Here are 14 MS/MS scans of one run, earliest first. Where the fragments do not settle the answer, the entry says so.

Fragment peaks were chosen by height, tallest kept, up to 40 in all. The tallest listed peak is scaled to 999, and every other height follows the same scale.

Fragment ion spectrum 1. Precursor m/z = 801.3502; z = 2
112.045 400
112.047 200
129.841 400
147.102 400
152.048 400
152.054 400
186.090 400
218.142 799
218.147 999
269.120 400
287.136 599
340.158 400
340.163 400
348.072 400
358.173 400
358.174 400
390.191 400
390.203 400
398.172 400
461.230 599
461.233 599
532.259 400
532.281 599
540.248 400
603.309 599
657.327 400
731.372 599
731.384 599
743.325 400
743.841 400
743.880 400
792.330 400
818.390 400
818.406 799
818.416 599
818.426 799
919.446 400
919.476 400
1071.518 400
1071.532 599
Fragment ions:
y2+ 218.147
y4+ 390.203
y5+ 461.233
y6+ 532.281
y7+ 603.309
y9+ 731.372
y10+ 818.406
y11+ 919.446
b4+ 287.136
b5+ 358.173
y8-NH3+ 657.327
b4-H2O+ 269.120
b5-H2O+ 340.163
precursor-H2O++ 792.330
internal GGA 186.090
Proposed peptide: ATGGAGT[Phospho]STSGAAAAGDAK
Confidence in the match: moderate, 70%
Other contenders: ATGGAGTS[Phospho]TSGAAAAGDAK (very low, 30%)
Positional isomers that this scan does not fully resolve.

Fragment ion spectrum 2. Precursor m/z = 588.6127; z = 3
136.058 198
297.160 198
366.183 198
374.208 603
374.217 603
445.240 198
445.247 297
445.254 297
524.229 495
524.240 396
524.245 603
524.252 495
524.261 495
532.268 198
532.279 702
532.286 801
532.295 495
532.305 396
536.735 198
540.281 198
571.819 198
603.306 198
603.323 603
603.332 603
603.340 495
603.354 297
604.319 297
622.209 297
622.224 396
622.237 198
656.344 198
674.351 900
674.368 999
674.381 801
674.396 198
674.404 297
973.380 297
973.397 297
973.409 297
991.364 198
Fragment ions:
y4+ 374.217
y5+ 445.254
y6+ 532.286
y7+ 603.323
b6+ 622.224
y8-H2O+ 656.344
b6-H3PO4+ 524.245
b11-H2O+ 973.380
Proposed peptide: TGS[Phospho]PAQPAGGSVAASAGAAR
Confidence in the match: low, 55%
Other contenders: T[Phospho]GSPAQPAGGSVAASAGAAR (very low, 30%)
Positional isomers that this scan does not fully resolve.

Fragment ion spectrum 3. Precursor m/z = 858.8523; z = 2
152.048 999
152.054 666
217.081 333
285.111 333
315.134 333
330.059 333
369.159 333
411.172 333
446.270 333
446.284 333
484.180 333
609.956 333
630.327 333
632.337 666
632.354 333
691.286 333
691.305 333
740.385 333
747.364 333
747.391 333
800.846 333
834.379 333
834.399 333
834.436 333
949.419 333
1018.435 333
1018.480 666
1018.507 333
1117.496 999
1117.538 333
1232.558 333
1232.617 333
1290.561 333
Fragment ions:
y4+ 446.270
y6+ 632.337
y7+ 747.364
y8+ 834.399
y9+ 949.419
y10-H3PO4+ 1018.435
y11-H3PO4+ 1117.496
y12-H3PO4+ 1232.558
b7-H2O+ 484.180
Proposed peptide: GSGGAGDVS[Phospho]DSDGESALR
Confidence in the match: high, 90%
Other contenders: none close
Modifications: phosphorylation on S9

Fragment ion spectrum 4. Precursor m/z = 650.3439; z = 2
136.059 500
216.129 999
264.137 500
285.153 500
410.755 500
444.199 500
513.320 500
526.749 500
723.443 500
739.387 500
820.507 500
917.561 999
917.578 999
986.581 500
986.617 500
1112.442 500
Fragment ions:
y5+ 513.320
y7+ 723.443
y8+ 820.507
y8++ 410.755
y9+ 917.561
y10-H3PO4+ 986.581
b3-H3PO4+ 285.153
Proposed peptide: SKS[Phospho]PPPLPVAAR
Confidence in the match: high, 90%
Other contenders: none close
Modifications: phosphorylation on S3

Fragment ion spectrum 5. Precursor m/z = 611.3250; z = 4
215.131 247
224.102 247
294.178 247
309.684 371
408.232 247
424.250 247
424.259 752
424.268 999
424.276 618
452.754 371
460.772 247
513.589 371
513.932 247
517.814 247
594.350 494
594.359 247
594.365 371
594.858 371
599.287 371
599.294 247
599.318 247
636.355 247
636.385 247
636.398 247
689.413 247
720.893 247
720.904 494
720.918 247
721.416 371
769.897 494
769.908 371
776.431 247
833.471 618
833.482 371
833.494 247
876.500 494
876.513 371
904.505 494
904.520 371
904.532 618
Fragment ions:
y6+ 636.385
y9++ 460.772
y12++ 594.350
y15++ 769.897
y15+++ 513.589
b4+ 424.268
b6++ 309.684
b7+ 689.413
b8+ 776.431
b9+ 833.471
b10+ 904.505
b10++ 452.754
y15-H3PO4++ 720.904
b9-H2O++ 408.232
a10+ 876.500
Proposed peptide: RIPGPPASGAPSS[Phospho]PGLAGRPPVAPR
Confidence in the match: moderate, 80%
Other contenders: RIPGPPASGAPS[Phospho]SPGLAGRPPVAPR (very low, 10%)
Positional isomers that this scan does not fully resolve.

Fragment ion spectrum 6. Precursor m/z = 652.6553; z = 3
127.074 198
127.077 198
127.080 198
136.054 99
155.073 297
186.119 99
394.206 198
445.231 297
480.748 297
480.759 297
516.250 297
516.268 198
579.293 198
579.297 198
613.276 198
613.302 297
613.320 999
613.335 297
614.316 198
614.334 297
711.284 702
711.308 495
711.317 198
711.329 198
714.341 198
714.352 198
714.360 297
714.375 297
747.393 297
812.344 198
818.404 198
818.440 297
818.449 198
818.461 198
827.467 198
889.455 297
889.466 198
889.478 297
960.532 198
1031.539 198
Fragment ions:
y7+ 711.284
y8+ 812.344
b5+ 394.206
b8+ 579.293
b11+ 818.404
b12+ 889.455
b14+ 1031.539
y6-H3PO4+ 516.250
y7-H3PO4+ 613.302
y8-H3PO4+ 714.352
Proposed peptide: GPPAAGGAPAAAAALTPTGS[Phospho]GGR
Confidence in the match: low, 60%
Other contenders: GPPAAGGAPAAAAALTPT[Phospho]GSGGR (very low, 30%)
Positional isomers that this scan does not fully resolve.

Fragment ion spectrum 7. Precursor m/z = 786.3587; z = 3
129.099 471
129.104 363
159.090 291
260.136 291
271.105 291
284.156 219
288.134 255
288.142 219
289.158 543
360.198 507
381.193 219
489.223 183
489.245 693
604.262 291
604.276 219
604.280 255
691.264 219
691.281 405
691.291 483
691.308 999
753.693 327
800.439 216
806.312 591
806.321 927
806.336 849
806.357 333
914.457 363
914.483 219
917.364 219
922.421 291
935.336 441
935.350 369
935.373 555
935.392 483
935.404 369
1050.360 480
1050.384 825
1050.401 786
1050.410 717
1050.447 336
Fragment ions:
y3+ 289.158
y4+ 360.198
y5+ 489.245
y6+ 604.262
y7+ 691.308
y8+ 806.321
y9+ 935.373
y10+ 1050.401
b2+ 288.134
b7+ 800.439
b8+ 914.483
y9-H2O+ 917.364
y18-H3PO4++ 922.421
a2+ 260.136
precursor-H3PO4+++ 753.693
imm(W) 159.090
Proposed peptide: WTKPSVTNIS[Phospho]LDEDSDEAGGR
Confidence in the match: high, 90%
Other contenders: none close
Modifications: phosphorylation on S10

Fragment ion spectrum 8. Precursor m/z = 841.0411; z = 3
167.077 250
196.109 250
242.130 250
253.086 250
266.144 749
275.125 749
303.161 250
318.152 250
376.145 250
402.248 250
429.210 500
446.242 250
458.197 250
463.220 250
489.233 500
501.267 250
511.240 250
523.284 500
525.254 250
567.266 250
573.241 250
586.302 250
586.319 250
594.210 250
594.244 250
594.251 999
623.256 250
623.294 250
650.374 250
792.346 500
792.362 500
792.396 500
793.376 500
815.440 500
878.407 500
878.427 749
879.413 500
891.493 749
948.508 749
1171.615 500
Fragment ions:
y3+ 402.248
y5+ 650.374
y8+ 891.493
y8++ 446.242
y9+ 948.508
y10++ 523.284
b7+ 792.346
y12-H3PO4+ 1171.615
y12-H3PO4++ 586.302
b3-H2O+ 318.152
Proposed peptide: TPHHDGFPS[Phospho]PVGS[Phospho]PGPGSFTVQR
Confidence in the match: moderate, 80%
Other contenders: T[Phospho]PHHDGFPSPVGS[Phospho]PGPGSFTVQR (very low, 5%)
Positional isomers that this scan does not fully resolve.

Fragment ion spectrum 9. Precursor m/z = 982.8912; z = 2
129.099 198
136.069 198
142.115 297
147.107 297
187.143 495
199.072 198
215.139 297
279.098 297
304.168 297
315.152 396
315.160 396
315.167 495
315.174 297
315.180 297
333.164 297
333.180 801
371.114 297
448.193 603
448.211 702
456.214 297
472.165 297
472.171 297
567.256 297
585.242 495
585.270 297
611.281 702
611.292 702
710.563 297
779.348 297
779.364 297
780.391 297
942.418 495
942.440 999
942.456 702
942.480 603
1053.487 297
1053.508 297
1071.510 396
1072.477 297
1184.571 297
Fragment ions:
y3+ 333.180
y4+ 448.211
b2+ 215.139
y3-H2O+ 315.167
y7-H3PO4+ 779.364
y8-H3PO4+ 942.418
b5-H3PO4+ 456.214
b6-H3PO4+ 585.242
a2+ 187.143
Proposed peptide: LTGDS[Phospho]ELEYS[Phospho]VYDEGK
Confidence in the match: high, 85%
Other contenders: other (very low, 15%)
Modifications: phosphorylation on S5 and phosphorylation on S10

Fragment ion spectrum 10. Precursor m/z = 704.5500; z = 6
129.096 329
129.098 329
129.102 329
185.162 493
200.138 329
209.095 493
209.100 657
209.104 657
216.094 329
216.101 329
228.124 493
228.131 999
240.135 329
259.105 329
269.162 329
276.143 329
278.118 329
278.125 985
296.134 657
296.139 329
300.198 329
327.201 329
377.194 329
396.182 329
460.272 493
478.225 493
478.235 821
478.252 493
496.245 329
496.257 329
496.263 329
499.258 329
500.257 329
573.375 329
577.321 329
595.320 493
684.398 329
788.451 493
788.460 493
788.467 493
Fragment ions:
y4+ 460.272
y7+ 788.451
b2+ 209.104
b3+ 296.134
b5+ 496.257
b6+ 595.320
y1-H2O+ 129.102
y6-NH3+ 684.398
b3-H2O+ 278.125
b4-H2O+ 377.194
b5-H2O+ 478.235
b6-H2O+ 577.321
internal SGN 259.105
internal VIN 327.201
Proposed peptide: AHSVTVSGNT[Phospho]VVINIKPGSEKPEASGLRPTDIVSQLDVVK
Confidence in the match: low, 45%
Other contenders: AHSVTVS[Phospho]GNTVVINIKPGSEKPEASGLRPTDIVSQLDVVK (very low, 15%); other (low, 40%)
Positional isomers that this scan does not fully resolve.

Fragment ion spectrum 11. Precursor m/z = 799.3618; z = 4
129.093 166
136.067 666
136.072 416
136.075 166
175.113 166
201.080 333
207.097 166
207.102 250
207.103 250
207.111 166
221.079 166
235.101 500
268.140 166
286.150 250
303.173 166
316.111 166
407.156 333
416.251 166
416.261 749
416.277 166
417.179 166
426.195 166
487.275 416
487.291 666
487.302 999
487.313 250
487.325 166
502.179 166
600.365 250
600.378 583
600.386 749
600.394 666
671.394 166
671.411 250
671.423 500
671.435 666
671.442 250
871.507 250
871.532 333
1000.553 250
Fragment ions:
y2+ 303.173
y3+ 416.261
y4+ 487.302
y5+ 600.386
y6+ 671.423
y8+ 871.507
y9+ 1000.553
y2-NH3+ 286.150
a2+ 207.111
internal YGAD 407.156
imm(Y) 136.075
Proposed peptide: AYYGADEEEAS[Phospho]DEEDAKQLEAEALALQR
Confidence in the match: low, 50%
Other contenders: AY[Phospho]YGADEEEASDEEDAKQLEAEALALQR (very low, 20%); AYY[Phospho]GADEEEASDEEDAKQLEAEALALQR (very low, 20%)
Positional isomers that this scan does not fully resolve.

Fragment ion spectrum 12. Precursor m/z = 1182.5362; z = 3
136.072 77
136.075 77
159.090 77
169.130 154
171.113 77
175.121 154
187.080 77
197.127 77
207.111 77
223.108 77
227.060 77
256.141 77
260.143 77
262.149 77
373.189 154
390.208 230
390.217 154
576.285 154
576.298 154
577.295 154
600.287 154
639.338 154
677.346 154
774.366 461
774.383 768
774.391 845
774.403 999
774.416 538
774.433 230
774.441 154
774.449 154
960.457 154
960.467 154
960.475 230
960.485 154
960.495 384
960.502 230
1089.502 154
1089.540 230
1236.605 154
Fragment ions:
y1+ 175.121
y2+ 262.149
y3+ 390.208
y4+ 576.285
y5+ 677.346
y6+ 774.391
y7+ 960.467
y8+ 1089.502
b2+ 171.113
y3-NH3+ 373.189
imm(Y) 136.075
imm(W) 159.090
Proposed peptide: LGGSQLM[Oxidation]EDGNSYAPVFASSDS[Phospho]FEWPTWQSR
Confidence in the match: very low, 35%
Other contenders: LGGSQLM[Oxidation]EDGNSYAPVFASS[Phospho]DSFEWPTWQSR (very low, 25%); LGGSQLM[Oxidation]EDGNSYAPVFAS[Phospho]SDSFEWPTWQSR (very low, 20%); LGGS[Phospho]QLM[Oxidation]EDGNSYAPVFASSDSFEWPTWQSR (very low, 5%); other (very low, 15%)
Positional isomers that this scan does not fully resolve.

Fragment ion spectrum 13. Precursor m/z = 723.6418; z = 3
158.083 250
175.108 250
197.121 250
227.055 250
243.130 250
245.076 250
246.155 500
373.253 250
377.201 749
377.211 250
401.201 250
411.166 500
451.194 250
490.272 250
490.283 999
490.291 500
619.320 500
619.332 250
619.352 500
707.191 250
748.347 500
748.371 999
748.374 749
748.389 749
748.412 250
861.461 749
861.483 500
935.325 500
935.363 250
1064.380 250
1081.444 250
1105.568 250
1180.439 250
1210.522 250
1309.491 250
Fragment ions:
y2+ 246.155
y3+ 377.201
y4+ 490.283
y5+ 619.320
y6+ 748.371
y7+ 861.461
b4+ 411.166
b6+ 707.191
b8+ 935.325
b9+ 1064.380
Proposed peptide: DASHS[Phospho]EDLEDELEELMAR
Confidence in the match: moderate, 70%
Other contenders: DAS[Phospho]HSEDLEDELEELMAR (very low, 25%)
Positional isomers that this scan does not fully resolve.

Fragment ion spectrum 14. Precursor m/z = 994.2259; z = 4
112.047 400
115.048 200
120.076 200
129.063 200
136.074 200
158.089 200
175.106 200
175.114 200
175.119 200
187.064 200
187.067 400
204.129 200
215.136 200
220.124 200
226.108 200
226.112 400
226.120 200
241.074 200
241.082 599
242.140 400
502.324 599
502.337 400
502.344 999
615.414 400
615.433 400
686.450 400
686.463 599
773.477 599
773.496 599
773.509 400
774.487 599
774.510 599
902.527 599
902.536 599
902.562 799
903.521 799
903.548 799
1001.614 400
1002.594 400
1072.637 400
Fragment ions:
y1+ 175.119
y4+ 502.337
y5+ 615.414
y6+ 686.450
y7+ 773.496
y8+ 902.527
y9+ 1001.614
y10+ 1072.637
y1-NH3+ 158.089
Proposed peptide: EGAES[Phospho]DEEQEEEADPQVVAQHEAATAAAVESALTLIR
Confidence in the match: low, 50%
Other contenders: EGAESDEEQEEEADPQVVAQHEAAT[Phospho]AAAVESALTLIR (very low, 10%); other (low, 40%)
Positional isomers that this scan does not fully resolve.

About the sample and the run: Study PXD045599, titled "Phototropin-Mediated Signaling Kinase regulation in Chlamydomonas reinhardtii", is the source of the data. Material from Chlamydomonas reinhardtii was analysed. The digest was prepared with trypsin. These spectra were measured on TripleTOF 5600.